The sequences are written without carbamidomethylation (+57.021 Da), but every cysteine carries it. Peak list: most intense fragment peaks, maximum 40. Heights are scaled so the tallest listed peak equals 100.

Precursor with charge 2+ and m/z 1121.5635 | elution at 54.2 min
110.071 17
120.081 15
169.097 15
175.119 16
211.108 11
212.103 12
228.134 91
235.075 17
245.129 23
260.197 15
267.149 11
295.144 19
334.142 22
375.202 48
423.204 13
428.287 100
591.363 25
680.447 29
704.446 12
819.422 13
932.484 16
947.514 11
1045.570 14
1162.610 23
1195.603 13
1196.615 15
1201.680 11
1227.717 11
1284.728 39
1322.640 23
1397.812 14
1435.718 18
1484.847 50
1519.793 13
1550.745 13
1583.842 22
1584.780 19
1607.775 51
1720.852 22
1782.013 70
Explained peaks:
  428.29 y4
  228.13 b2
  1607.78 y14
  375.20 b3
  1162.61 y10
  1322.64 y11
  1720.85 y15
  295.14 int. FF
  1435.72 y12
  120.08 immonium F
  169.10 int. PA
  260.20 y2
  1550.75 y13
  423.20 int. QFF
  947.51 y8
  267.15 int. FF-CO
  211.11 b2-NH3
Ranked matches:
1. VQFFLGDLCSQQDLYPALK [99%]
Formula: C103H156N24O30S
Theoretical neutral mass: 2241.1140 Da
Error: -0.7 ppm
Explained intensity: 50%
Protein's organism: Bos taurus
Precursor neutral mass: 2241.112 Da

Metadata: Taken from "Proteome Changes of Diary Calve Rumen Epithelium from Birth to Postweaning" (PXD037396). This sample is of Bos taurus origin. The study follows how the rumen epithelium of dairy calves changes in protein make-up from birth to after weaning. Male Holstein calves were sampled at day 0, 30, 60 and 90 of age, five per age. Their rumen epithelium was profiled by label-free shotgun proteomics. Recorded for this sample: strain: Holstein; material: rumen epithelium. Peptides were produced with trypsin as the protease. Run on Q Exactive HF, fragmented with HCD.